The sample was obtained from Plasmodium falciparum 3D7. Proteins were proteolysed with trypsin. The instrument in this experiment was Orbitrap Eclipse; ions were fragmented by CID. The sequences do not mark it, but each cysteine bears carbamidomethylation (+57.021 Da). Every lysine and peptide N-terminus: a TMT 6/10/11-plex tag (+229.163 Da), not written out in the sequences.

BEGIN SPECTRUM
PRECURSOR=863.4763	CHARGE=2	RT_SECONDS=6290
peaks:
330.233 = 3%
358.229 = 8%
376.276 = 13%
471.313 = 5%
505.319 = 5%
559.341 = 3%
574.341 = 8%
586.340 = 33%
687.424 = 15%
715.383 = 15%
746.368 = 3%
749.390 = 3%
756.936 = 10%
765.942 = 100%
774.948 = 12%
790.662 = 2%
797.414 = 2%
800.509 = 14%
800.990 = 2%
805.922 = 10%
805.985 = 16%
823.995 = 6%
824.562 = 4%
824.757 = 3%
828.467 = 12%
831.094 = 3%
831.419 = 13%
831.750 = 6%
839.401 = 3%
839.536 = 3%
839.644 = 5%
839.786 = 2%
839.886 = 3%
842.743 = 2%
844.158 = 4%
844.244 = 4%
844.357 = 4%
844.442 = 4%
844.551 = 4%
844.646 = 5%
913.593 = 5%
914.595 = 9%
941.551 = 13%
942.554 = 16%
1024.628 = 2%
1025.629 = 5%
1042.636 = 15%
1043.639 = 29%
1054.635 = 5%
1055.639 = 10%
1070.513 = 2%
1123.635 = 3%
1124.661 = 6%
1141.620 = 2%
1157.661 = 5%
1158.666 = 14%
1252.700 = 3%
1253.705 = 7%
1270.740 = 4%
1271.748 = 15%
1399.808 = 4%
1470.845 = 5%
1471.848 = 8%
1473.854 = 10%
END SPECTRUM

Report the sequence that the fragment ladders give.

The precursor, m/z 863.4763 with charge state 2+, has neutral mass 1724.938 Da.

Reading the b ions from the N-terminus, with a proton (1.007) as the start:
b1 358.229: +357.222 = Q with the terminal +229.16
b2 471.313: +113.084 = L/I
b3 586.340: +115.027 = D
b4 715.383: +129.043 = E
b5 828.467: +113.084 = L/I
b6 941.551: +113.084 = L/I
b7 1054.635: +113.084 = L/I
What is left from the last b ion to MH+ less water: 653.30 = a gap, left open

From these steps alone: QLDELLL{653.30}. Leu and Ile weigh the same, so both are written L.

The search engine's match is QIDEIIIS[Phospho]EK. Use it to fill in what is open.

The gap of 653.30 is S[Phospho]EK[TMT6plex], calculated 653.299.
Whole peptide: calculated 1724.937 Da, measured 1724.938.

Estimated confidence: firm
Identified fragments: a1 = 330.23, b1 = 358.23, y1 = 376.28, b2 = 471.31, y2 = 505.32, y3-98 = 574.34, b3 = 586.34, y4-98 = 687.42, b4 = 715.38, y5-98 = 800.51, b5 = 828.47, y6-98 = 913.59, b6 = 941.55, y7-98 = 1042.64, b7 = 1054.64, y8-98 = 1157.66, b9-98 = 1252.70, y9-98 = 1270.74